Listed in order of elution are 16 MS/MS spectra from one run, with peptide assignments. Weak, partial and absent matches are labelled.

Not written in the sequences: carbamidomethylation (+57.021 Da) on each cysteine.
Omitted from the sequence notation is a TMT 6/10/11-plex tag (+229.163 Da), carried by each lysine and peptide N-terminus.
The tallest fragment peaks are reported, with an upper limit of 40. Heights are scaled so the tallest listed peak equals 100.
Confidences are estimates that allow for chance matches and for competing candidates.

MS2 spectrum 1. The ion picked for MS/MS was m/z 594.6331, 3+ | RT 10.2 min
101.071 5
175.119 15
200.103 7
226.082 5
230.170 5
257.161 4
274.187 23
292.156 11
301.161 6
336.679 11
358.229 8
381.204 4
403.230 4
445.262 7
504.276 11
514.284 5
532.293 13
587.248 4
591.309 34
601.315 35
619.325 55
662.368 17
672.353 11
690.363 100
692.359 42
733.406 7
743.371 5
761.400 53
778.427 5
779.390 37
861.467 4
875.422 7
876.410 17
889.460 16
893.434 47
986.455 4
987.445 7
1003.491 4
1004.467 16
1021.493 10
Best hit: QSSSAAQNSTSTEVR
Est. probability: 0.99
Calculated monoisotopic mass: 1780.8754 Da
Precursor mass error: +1.1 ppm
Matched intensity: 90%
Bond coverage: 14 of 14
Protein: Acetolactate synthase (CTHT_0031330, G0S4K5)
Location: 45-59
Protein's organism: Chaetomium thermophilum
Assigned peaks: 175.119 = y1; 274.187 = y2; 403.230 = y3; 504.276 = y4; 591.309 = y5; 692.359 = y6; 779.390 = y7; 893.434 = y8; 1021.493 = y9; 358.229 = b1; 445.262 = b2; 532.293 = b3; 619.325 = b4; 690.363 = b5; 761.400 = b6; 889.460 = b7; 257.161 = y2-NH3; 875.422 = y8-H2O; 876.410 = y8-NH3; 1004.467 = y9-NH3; 514.284 = b3-H2O; 601.315 = b4-H2O; 672.353 = b5-H2O; 662.368 = a5; 733.406 = a6; 861.467 = a7; 200.103 = internal AQ; 101.071 = immonium Q; 230.170 = tag ion

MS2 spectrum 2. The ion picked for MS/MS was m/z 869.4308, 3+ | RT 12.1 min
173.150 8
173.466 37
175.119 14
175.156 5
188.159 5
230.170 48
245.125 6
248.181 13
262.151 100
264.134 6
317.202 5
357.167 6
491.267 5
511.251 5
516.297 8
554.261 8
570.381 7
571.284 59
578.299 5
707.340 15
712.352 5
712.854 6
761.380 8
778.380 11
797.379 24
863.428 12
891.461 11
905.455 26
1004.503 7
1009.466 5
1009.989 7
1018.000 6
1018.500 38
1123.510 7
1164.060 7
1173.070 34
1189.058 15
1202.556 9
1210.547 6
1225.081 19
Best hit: unassigned

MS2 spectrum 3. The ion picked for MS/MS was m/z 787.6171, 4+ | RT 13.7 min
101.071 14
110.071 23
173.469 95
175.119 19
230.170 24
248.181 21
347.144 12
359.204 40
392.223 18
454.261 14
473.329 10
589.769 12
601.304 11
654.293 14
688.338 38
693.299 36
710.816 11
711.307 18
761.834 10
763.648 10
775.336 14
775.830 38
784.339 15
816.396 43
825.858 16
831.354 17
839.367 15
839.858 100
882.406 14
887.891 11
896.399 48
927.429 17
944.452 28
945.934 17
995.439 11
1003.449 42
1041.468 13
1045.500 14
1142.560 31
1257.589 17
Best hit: HSPCSQN[Deamidated]HENEQLVDPTQQSNQPSR
Est. probability: 0.85
Next best: HSPCSQ[Deamidated]NHENEQLVDPTQQSNQPSR, probability 0.15
Localization is not certain.
Calculated monoisotopic mass: 3146.4275 Da
Precursor mass error: +3.8 ppm
Matched intensity: 68%
Bond coverage: 17 of 24
Protein: Major facilitator superfamily (MFS) profile domain-containing protein (CTHT_0011830, G0S0Z9)
Location: 236-260
Protein's organism: Chaetomium thermophilum
Assigned peaks, assuming the first: 175.119 = y1; 359.204 = y3; 601.304 = y5; 688.338 = y6; 816.396 = y7; 944.452 = y8; 1045.500 = y9; 1142.560 = y10; 1257.589 = y11; 454.261 = b2; 1041.468 = b7; 589.769 = b8 2+; 654.293 = b9 2+; 711.307 = b10 2+; 775.830 = b11 2+; 839.858 = b12 2+; 896.399 = b13 2+; 945.934 = b14 2+; 1003.449 = b15 2+; 927.429 = y8-NH3; 831.354 = b12-NH3 2+; 887.891 = b13-NH3 2+; 101.071 = immonium Q; 110.071 = immonium H; 230.170 = tag ion

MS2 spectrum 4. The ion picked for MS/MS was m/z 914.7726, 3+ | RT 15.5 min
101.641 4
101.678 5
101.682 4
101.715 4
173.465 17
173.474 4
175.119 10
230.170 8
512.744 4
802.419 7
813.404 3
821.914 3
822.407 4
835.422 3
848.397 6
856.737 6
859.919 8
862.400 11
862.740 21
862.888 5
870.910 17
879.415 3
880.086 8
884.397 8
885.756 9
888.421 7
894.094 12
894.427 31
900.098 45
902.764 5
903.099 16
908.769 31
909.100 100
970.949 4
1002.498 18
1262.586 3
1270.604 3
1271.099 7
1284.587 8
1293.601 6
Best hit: TTSWNRPTGTGQSDAEATQQAQR plus a sodium ion in place of a proton (+21.982 Da), site not determined
Est. probability: 0.40
Assigned peaks: 175.119 = y1; 802.419 = y7; 1002.498 = y9; 884.397 = y17 2+; 870.910 = b14 2+; 970.949 = b16 2+; 1284.587 = b22 2+; 862.400 = b14-NH3 2+; 908.769 = p-H2O 3+; 909.100 = p-NH3 3+; 230.170 = tag ion

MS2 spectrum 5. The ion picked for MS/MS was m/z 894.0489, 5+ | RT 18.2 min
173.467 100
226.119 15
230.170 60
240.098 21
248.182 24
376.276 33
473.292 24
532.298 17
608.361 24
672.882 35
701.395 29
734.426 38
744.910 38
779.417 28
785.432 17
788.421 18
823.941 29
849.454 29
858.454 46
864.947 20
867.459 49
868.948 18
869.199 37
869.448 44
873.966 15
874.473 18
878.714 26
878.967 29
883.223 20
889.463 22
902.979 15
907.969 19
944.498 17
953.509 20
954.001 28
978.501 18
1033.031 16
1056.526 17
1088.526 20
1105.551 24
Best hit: VKGESAGQEGSSASATQQQSQM[Oxidation]DESFKEN[Deamidated]SAEAK at M+1
Est. probability: 0.85
Calculated monoisotopic mass: 4464.2010 Da
Matched intensity: 52%
Bond coverage: 15 of 33
Protein: Serine-threonine rich protein (CTHT_0037230, G0S7W5)
Location: 370-403
Protein's organism: Chaetomium thermophilum
Assigned peaks: 376.276 = y1; 734.426 = y5; 849.454 = y6; 978.501 = y7; 785.432 = y10 2+; 1088.526 = y15 2+; 608.361 = b8 2+; 672.882 = b9 2+; 701.395 = b10 2+; 744.910 = b11 2+; 788.421 = b12 2+; 823.941 = b13 2+; 867.459 = b14 2+; 902.979 = b15 2+; 953.509 = b16 2+; 1056.526 = y15-CH4SO 2+; 779.417 = b12-H2O 2+; 858.454 = b14-H2O 2+; 944.498 = b16-H2O 2+; 230.170 = tag ion

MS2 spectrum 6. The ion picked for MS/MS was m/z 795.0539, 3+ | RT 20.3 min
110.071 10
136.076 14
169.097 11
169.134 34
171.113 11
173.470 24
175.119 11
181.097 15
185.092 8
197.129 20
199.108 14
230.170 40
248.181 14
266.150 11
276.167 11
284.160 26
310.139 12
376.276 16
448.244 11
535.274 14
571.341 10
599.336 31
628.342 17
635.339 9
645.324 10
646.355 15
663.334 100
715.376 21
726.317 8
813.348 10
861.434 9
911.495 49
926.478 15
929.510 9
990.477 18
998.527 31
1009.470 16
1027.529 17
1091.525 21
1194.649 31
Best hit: M[Oxidation]ASQPTETPVSPVSPTAT[Phospho]TR
Est. probability: 0.50
Next best: M[Oxidation]ASQPTETPVSPVS[Phospho]PTATTR, probability 0.25; M[Oxidation]ASQPTETPVSPVSPT[Phospho]ATTR, probability 0.10
Localization is not certain.
Protein: PH domain-containing protein (CTHT_0043960, G0S8Z2)
Location: 56-75
Protein's organism: Chaetomium thermophilum
Assigned peaks, assuming the first: 175.119 = y1; 276.167 = y2; 726.317 = y6; 813.348 = y7; 1009.470 = y9; 448.244 = b2; 535.274 = b3; 663.334 = b4; 861.434 = b6; 990.477 = b7; 1091.525 = b8; 266.150 = y5-H3PO4 2+; 628.342 = y6-H3PO4; 715.376 = y7-H3PO4; 911.495 = y9-H3PO4; 998.527 = y10-H3PO4; 1194.649 = y12-H3PO4; 599.336 = b4-CH4SO; 645.324 = b4-H2O; 926.478 = b7-CH4SO; 1027.529 = b8-CH4SO; 635.339 = a4; 169.134 = internal PV-CO; 171.113 = internal PT-CO; 181.097 = internal PT-H2O; 185.092 = internal SP; 197.129 = internal PV; 199.108 = internal PT; 284.160 = internal PVS; 230.170 = tag ion

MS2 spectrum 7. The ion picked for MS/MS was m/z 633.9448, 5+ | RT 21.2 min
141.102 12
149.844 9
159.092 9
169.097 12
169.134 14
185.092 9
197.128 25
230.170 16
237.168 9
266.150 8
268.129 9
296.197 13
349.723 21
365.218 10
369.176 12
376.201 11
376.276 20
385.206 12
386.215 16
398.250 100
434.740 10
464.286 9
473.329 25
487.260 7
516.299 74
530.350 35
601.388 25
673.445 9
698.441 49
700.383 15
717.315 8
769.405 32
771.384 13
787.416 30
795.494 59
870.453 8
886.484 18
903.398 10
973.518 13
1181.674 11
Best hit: ASQPSSVSSTGSSQPAPVVPSTTPPAGPK at M+1
Est. probability: 0.90
Calculated monoisotopic mass: 3163.6767 Da
Matched intensity: 84%
Bond coverage: 12 of 28
Protein: Uncharacterized protein (CTHT_0004870, G0RXZ7)
Location: 504-532
Protein's organism: Chaetomium thermophilum
Assigned peaks: 376.276 = y1; 473.329 = y2; 237.168 = y2 2+; 530.350 = y3; 601.388 = y4; 698.441 = y5; 349.723 = y5 2+; 795.494 = y6; 398.250 = y6 2+; 1181.674 = y10; 516.299 = b3; 700.383 = b5; 787.416 = b6; 886.484 = b7; 973.518 = b8; 769.405 = b6-H2O; 141.102 = internal PA-CO; 169.097 = internal PA; 169.134 = internal PV-CO; 185.092 = internal PS; 197.128 = internal PV; 266.150 = internal PAP; 296.197 = internal PVV; 365.218 = internal PAPV; 385.206 = internal VPST; 464.286 = internal PAPVV; 230.170 = tag ion

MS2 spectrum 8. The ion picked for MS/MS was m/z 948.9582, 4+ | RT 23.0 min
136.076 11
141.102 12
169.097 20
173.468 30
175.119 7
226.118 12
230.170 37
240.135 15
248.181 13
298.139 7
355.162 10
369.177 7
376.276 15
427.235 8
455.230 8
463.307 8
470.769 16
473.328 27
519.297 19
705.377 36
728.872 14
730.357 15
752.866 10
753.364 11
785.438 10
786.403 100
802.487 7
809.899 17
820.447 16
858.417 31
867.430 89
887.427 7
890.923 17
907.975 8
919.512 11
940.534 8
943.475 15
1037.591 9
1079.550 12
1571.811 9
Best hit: APQQQASYNSGTPNNNVDDAPPPYPPPASDPK
Est. probability: 0.60
Assigned peaks: 376.276 = y1; 473.328 = y2; 940.534 = y7; 470.769 = y7 2+; 1037.591 = y8; 519.297 = y8 2+; 136.076 = immonium Y; 230.170 = tag ion

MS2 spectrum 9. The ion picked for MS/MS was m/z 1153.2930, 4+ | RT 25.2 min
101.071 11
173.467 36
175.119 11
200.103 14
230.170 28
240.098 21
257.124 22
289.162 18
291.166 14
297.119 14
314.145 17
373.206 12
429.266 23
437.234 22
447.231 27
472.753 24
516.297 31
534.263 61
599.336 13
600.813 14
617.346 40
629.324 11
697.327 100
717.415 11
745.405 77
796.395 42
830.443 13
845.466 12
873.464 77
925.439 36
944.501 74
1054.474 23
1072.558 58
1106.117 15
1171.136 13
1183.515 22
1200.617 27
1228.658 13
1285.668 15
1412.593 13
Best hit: AGASTQQAQQGQQQVLKEDDFYGSGDNDEEEVYSGTGGR at M+2
Est. probability: 0.98
Calculated monoisotopic mass: 4607.1326 Da
Matched intensity: 81%
Bond coverage: 20 of 38
Protein: ER membrane protein complex subunit 10 (CTHT_0013520, G0S1G5)
Location: 56-94
Protein's organism: Chaetomium thermophilum
Assigned peaks: 175.119 = y1; 289.162 = y3; 447.231 = y5; 534.263 = y6; 697.327 = y7; 796.395 = y8; 925.439 = y9; 1054.474 = y10; 1183.515 = y11; 1412.593 = y13; 429.266 = b3; 516.297 = b4; 617.346 = b5; 745.405 = b6; 873.464 = b7; 944.501 = b8; 1072.558 = b9; 1200.617 = b10; 1106.117 = b17 2+; 1285.668 = b20 2+; 599.336 = b5-H2O; 845.466 = a7; 200.103 = internal QA; 257.124 = internal QQ; 314.145 = internal QQG; 101.071 = immonium Q; 230.170 = tag ion

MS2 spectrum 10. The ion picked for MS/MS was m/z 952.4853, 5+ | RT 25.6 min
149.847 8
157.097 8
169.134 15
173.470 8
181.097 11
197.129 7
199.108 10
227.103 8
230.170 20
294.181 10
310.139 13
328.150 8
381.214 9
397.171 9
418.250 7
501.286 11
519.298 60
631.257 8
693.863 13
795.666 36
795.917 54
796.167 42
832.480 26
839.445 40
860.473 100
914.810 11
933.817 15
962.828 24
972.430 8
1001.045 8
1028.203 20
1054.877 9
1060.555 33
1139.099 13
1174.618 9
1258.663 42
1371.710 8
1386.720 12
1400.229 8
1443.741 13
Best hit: STTPPFPTESTDSPPVSGPEPAAFEEQKPQEEGNEAKR at M+2
Est. probability: 0.90
Calculated monoisotopic mass: 4755.3760 Da
Matched intensity: 78%
Bond coverage: 13 of 37
Protein: Mitochondrial respiratory chain complexes assembly protein rca1-like protein (CTHT_0029080, G0S820)
Location: 916-953
Protein's organism: Chaetomium thermophilum
Assigned peaks: 1386.720 = y10; 693.863 = y10 2+; 1001.045 = y13 2+; 1139.099 = y15 2+; 1174.618 = y16 2+; 1258.663 = y18 2+; 839.445 = y18 3+; 1371.710 = y20 2+; 914.810 = y20 3+; 1400.229 = y21 2+; 933.817 = y21 3+; 1443.741 = y22 2+; 962.828 = y22 3+; 1028.203 = y24 3+; 1060.555 = y25 3+; 418.250 = b2; 519.298 = b3; 860.473 = b6; 501.286 = b3-H2O; 832.480 = a6; 169.134 = internal PV-CO; 181.097 = internal TP-H2O; 197.129 = internal PV; 199.108 = internal TP; 227.103 = internal PE; 294.181 = internal PPV; 310.139 = internal PTE-H2O; 328.150 = internal PTE; 381.214 = internal SPPV; 397.171 = internal DSPP; 631.257 = internal PTESTD; 230.170 = tag ion

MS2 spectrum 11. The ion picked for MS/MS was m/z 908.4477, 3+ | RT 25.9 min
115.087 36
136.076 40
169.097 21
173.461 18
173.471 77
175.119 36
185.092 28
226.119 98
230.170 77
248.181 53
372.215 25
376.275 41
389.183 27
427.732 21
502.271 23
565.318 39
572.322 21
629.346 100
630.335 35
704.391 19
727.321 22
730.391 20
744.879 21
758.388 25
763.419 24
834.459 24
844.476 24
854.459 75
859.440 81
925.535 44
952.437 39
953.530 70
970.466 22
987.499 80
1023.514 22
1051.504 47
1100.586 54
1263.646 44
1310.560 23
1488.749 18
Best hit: SVS[Phospho]SGPQVPSPQYLQTQQQQAR
Est. probability: 0.45
Next best: SVSS[Phospho]GPQVPSPQYLQTQQQQAR, probability 0.40; S[Phospho]VSSGPQVPSPQYLQTQQQQAR, probability 0.10
Localization is not certain.
Protein: RHO1 GDP-GTP exchange protein 1-like protein (CTHT_0008080, G0RZY6)
Location: 129-150
Protein's organism: Chaetomium thermophilum
Assigned peaks, assuming the first: 175.119 = y1; 502.271 = y4; 630.335 = y5; 758.388 = y6; 859.440 = y7; 987.499 = y8; 1100.586 = y9; 1263.646 = y10; 1488.749 = y12; 744.879 = y12 2+; 727.321 = b5; 952.437 = b7; 1051.504 = b8; 970.466 = y8-NH3; 572.322 = b4-H3PO4; 629.346 = b5-H3PO4; 854.459 = b7-H3PO4; 953.530 = b8-H3PO4; 1023.514 = a8; 185.092 = internal PS; 226.119 = internal PQ; 389.183 = internal PQY; 136.076 = immonium Y; 230.170 = tag ion

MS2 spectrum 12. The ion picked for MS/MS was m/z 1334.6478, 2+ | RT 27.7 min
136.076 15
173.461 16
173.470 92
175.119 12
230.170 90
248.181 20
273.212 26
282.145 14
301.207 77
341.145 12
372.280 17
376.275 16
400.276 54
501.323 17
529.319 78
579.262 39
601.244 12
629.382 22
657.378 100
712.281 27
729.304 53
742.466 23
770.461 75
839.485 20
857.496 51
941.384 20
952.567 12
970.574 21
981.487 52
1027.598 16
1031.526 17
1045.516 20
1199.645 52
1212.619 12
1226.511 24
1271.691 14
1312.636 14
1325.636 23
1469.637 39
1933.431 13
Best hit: AVEQLSLGGDAATPSTPDQPTTSSS + a sodium ion in place of a proton (+21.982 Da) (site open)
Est. probability: 0.90
Protein: KOW domain-containing protein (CTHT_0013660, G0S1H9)
Location: 389-413
Protein's organism: Chaetomium thermophilum
Assigned peaks: 579.262 = y6; 941.384 = y9; 1226.511 = y12; 1469.637 = y15; 301.207 = b1; 400.276 = b2; 529.319 = b3; 657.378 = b4; 770.461 = b5; 857.496 = b6; 970.574 = b7; 1027.598 = b8; 1199.645 = b10; 839.485 = b6-H2O; 952.567 = b7-H2O; 273.212 = a1; 372.280 = a2; 501.323 = a3; 629.382 = a4; 742.466 = a5; 1325.636 = p-H2O 2+; 230.170 = tag ion

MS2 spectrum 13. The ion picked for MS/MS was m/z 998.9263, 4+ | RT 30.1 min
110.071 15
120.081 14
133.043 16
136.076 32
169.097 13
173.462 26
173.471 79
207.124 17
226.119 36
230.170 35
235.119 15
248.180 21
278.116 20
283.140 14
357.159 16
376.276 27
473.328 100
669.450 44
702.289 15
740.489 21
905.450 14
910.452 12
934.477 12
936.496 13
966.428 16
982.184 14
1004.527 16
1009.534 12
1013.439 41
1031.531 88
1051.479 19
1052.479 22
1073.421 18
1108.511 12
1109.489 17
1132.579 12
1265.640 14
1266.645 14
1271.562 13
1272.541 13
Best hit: YQQCGGQGYTGCTQCVPGSTCQAISPPYYSQCV at M+1
Est. probability: 0.20
Next best: YQQCGGQGYTGCTQCVPGSTCQ[Deamidated]AISPPYYSQCV, probability 0.10; YQQCGGQGYTGCTQ[Deamidated]CVPGSTCQAISPPYYSQCV, probability 0.10; YQQCGGQ[Deamidated]GYTGCTQCVPGSTCQAISPPYYSQCV, probability 0.05
Assigned peaks, assuming the first: 278.116 = y2; 1013.439 = y8; 1051.479 = b7; 1108.511 = b8; 1271.562 = b9; 133.043 = immonium C(cam); 136.076 = immonium Y; 230.170 = tag ion; 1052.479 = b7 M+1

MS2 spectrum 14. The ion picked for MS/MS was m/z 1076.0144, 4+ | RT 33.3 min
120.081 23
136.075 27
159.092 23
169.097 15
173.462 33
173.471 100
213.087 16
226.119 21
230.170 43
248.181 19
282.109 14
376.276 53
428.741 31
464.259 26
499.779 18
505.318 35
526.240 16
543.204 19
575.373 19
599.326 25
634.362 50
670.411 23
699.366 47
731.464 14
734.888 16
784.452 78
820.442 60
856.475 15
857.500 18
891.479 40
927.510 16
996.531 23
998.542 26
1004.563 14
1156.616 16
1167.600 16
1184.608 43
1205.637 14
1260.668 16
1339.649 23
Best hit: QLQANPDSTPSDN[Deamidated]EPWNQPAQYEQQAELAWEEK
Est. probability: 0.25
Next best: QLQANPDSTPSDNEPWN[Deamidated]QPAQYEQQAELAWEEK, probability 0.25; QLQANPDSTPSDNEPWNQPAQYEQQAELAWEEK at M+1, probability 0.20; QLQANPDSTPSDNEPWNQPAQYEQ[Deamidated]QAELAWEEK, probability 0.05
The extra dalton could be deamidation or an isotope peak.
Assigned peaks, assuming the first: 376.276 = y1; 505.318 = y2; 634.362 = y3; 820.442 = y4; 891.479 = y5; 1004.563 = y6; 670.411 = b4; 784.452 = b5; 996.531 = b7; 1184.608 = b9; 1156.616 = a9; 169.097 = internal PA; 213.087 = internal PD; 226.119 = internal QP; 526.240 = internal PWNQ; 136.075 = immonium Y; 159.092 = immonium W; 230.170 = tag ion

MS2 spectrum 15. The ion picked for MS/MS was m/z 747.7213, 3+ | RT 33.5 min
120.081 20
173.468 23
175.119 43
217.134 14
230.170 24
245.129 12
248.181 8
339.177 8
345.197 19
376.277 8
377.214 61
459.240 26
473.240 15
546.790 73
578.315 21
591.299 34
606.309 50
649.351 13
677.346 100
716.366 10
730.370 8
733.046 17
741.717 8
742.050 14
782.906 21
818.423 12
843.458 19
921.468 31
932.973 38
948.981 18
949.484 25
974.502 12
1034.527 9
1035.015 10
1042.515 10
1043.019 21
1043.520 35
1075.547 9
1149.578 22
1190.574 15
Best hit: DNFAPFIDTMLRPN[Deamidated]TTR at M+2
Est. probability: 0.85
Calculated monoisotopic mass: 2238.1306 Da
Matched intensity: 50%
Bond coverage: 8 of 16
Protein: Kelch repeat-containing protein (CTHT_0037860, G0S878)
Location: 164-180
Protein's organism: Chaetomium thermophilum
Assigned peaks: 175.119 = y1; 377.214 = y3; 345.197 = b1; 459.240 = b2; 606.309 = b3; 677.346 = b4; 921.468 = b6; 1149.578 = b8; 578.315 = a3; 649.351 = a4; 217.134 = internal PF-CO; 245.129 = internal PF; 473.240 = internal PFID; 120.081 = immonium F; 230.170 = tag ion

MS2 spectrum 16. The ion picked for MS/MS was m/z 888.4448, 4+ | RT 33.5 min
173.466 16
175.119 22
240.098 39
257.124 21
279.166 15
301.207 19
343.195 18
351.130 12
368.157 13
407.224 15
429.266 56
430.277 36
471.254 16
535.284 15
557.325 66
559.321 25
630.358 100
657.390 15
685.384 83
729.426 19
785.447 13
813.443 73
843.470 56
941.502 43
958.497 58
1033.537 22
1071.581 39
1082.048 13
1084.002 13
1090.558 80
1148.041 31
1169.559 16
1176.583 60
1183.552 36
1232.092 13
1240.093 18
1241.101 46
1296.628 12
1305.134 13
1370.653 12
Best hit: AQQQQQQEGDGGPGNREEQALLDNVAEALAR at M+1
Est. probability: 0.99
Calculated monoisotopic mass: 3548.7407 Da
Matched intensity: 86%
Bond coverage: 21 of 30
Protein: Acyltransferase-like protein (CTHT_0068410, G0SH23)
Location: 281-311
Protein's organism: Chaetomium thermophilum
Assigned peaks: 175.119 = y1; 430.277 = y4; 559.321 = y5; 630.358 = y6; 729.426 = y7; 843.470 = y8; 958.497 = y9; 1071.581 = y10; 1033.537 = y19 2+; 1090.558 = y21 2+; 1176.583 = y23 2+; 1241.101 = y24 2+; 1305.134 = y25 2+; 301.207 = b1; 429.266 = b2; 557.325 = b3; 685.384 = b4; 813.443 = b5; 941.502 = b6; 1370.653 = b10; 1084.002 = b18 2+; 1148.041 = b19 2+; 1183.552 = b20 2+; 1240.093 = b21 2+; 1296.628 = b22 2+; 1082.048 = y21-NH3 2+; 1232.092 = y24-H2O 2+; 657.390 = a4; 785.447 = a5; 257.124 = internal QQ

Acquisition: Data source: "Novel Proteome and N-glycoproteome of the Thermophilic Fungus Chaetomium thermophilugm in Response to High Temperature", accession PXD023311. In terms of species, the sample is from Thermochaetoides thermophila. Conditions of this sample: strain: CGMCC 3.17990; material: mycelium; medium: CCM medium; time: 3 days growth; temperature: 30, 50 and 55 °C mixed in one TMT set; fraction: 2. Digestion was done with trypsin. Run on Q Exactive Plus, fragmented with HCD.